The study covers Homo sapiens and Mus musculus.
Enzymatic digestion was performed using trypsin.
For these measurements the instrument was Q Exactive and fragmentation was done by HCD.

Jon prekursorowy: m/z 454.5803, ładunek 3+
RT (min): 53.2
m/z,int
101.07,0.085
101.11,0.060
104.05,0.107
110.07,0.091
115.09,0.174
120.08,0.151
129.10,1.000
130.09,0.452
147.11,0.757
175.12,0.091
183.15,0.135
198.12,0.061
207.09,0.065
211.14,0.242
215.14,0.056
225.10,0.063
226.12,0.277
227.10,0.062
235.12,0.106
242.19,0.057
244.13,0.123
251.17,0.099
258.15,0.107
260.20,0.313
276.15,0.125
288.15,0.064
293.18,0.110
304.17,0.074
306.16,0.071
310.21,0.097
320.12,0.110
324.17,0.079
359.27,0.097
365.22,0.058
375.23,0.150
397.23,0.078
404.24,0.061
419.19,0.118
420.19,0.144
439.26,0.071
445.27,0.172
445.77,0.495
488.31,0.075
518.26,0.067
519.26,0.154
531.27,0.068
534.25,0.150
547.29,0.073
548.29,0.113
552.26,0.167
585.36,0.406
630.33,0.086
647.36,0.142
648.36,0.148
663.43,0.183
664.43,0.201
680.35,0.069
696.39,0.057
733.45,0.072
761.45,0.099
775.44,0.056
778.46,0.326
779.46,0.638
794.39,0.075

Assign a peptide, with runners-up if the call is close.
MPHSVPQPLVEK
Match probability: 0.99

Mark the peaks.
y1-H2O: 129.10
y1: 147.11
y1-NH3: 130.09
y5: 585.36
b5: 552.26
y3: 375.23
b5-H2O: 534.25
y2: 276.15
y5^2: 293.18
y2-H2O: 258.15
imm. M: 104.05
internal PLV: 310.21
imm. H: 110.07
imm. Q: 101.07
internal HSV: 324.17
y7-NH3^2: 397.23
y4: 488.31
internal HSV-H2O: 306.16
internal PLVE: 439.26
b4^2: 227.10
imm. K: 101.11
y6-NH3: 696.39